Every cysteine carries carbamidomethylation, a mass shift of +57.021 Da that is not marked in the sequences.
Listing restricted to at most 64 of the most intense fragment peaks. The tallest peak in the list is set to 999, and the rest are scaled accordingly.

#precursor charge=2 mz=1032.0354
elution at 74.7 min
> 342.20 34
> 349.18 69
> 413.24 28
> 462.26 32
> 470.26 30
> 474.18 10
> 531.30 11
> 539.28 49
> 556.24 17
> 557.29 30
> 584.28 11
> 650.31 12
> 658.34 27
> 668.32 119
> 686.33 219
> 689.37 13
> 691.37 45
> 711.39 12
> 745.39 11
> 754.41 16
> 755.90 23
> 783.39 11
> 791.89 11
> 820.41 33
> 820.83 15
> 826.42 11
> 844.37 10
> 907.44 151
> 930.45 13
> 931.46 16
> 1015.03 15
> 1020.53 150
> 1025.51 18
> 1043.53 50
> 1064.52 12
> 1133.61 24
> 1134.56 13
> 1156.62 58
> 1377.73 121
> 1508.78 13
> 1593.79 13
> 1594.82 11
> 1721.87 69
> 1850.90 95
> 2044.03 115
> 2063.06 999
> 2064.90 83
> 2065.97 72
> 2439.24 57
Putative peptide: VLEAGSEPFIISETQLSSR
Assignment confidence: high
Could also be: none close
Mods: none
Calculated mass: 2062.0582 Da
Matched intensity: 82%
Stretches of unproven order: V1-L2, T14-Q15, S17-R19
Matched peaks:
342.20	b_3
349.18	y_3
413.24	b_4
462.26	y_4
470.26	b_5
539.28	b_6-H2O
557.29	b_6
658.34	a_7
668.32	b_7-H2O
686.33	b_7
689.37	y_12²⁺
691.37	y_6
745.39	y_13-NH3²⁺
783.39	b_8
820.41	y_7
907.44	y_8
930.45	b_9
1020.53	y_9
1025.51	b_10-H2O
1043.53	b_10
1133.61	y_10
1156.62	b_11
1377.73	y_12
1593.79	y_14
1721.87	y_16
1850.90	y_17
2063.06	parent

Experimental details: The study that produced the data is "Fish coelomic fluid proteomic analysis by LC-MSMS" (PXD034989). Digestion of the proteins employed trypsin. The measurements were made on timsTOF Pro.